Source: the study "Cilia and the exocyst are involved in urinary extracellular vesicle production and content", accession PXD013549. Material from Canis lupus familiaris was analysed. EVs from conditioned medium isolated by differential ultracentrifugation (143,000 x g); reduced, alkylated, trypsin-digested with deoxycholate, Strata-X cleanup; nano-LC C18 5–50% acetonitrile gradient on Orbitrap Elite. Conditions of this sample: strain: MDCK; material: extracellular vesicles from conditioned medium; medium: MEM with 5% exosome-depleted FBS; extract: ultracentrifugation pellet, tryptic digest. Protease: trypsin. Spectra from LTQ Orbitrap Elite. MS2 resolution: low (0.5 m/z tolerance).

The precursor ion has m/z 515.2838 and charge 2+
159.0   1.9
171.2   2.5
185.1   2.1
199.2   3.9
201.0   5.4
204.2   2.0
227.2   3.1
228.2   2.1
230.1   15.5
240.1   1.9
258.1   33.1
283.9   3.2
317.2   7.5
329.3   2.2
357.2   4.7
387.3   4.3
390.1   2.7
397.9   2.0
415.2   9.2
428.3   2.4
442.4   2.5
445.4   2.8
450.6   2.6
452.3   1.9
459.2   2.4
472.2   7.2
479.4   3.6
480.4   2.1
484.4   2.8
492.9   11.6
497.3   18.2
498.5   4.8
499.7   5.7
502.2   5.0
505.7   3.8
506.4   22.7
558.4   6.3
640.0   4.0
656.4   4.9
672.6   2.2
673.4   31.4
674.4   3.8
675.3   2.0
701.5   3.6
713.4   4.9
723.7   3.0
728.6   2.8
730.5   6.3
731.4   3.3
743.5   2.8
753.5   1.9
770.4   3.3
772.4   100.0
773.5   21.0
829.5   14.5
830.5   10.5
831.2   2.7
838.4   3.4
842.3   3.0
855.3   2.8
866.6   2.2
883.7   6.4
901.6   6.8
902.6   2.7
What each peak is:
317.2 y3
445.4 y4
558.4 y5
673.4 y6
772.4 y7
901.6 y8
258.1 b2
357.2 b3
472.2 b4
713.4 b6
770.4 b7
428.3 y4-NH3
656.4 y6-NH3
240.1 b2-H2O
230.1 a2
329.3 a3
506.4 p-H2O 2+
674.4 y6 iso1
773.5 y7 iso1
902.6 y8 iso1
Peptide call: (cam)-AEVDLQGIK
How sure: 0.45
Other candidates: AE(cam)VDLQGIK [0.10]; none of these [0.45]
The fragments leave the site open.